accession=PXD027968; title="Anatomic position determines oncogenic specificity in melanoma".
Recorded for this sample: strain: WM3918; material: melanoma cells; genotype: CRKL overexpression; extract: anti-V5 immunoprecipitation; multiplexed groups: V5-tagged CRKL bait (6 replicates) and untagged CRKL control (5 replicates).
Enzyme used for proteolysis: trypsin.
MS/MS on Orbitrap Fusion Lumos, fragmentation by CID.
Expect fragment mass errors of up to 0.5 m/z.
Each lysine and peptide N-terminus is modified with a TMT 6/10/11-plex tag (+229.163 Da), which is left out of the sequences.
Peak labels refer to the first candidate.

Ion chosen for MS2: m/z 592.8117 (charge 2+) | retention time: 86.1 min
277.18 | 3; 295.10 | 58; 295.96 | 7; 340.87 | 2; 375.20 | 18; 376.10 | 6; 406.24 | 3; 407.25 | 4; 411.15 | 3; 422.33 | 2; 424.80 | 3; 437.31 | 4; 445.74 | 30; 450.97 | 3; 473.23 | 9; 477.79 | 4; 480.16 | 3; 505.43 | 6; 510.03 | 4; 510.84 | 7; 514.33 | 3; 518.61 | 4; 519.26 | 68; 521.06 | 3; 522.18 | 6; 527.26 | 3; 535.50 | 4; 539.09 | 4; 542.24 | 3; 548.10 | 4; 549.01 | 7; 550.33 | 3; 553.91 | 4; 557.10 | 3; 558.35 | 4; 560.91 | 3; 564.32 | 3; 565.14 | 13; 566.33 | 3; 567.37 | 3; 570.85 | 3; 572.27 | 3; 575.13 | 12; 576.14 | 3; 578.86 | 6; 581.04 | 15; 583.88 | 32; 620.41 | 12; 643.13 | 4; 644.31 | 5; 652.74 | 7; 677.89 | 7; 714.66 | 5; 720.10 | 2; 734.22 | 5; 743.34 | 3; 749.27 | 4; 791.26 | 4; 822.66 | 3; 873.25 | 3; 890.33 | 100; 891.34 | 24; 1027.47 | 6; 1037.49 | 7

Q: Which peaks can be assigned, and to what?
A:
- 295.10: y2 +FE
- 565.14: y5 +NGV
- 620.41: b4
- 734.22: b5 +N
- 791.26: b6 +G
- 890.33: b7 +V
- 1037.49: b8 +F
- 583.88: prec-18(2+)
- 566.33: y5 13C
- 891.34: b7 13C

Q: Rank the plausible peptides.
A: GSFVNGVFE
How sure: 0.99
Competing matches: -

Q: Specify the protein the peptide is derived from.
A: Gamma-interferon-inducible protein 16 (IFI16, Q16666), residues 684 to 692.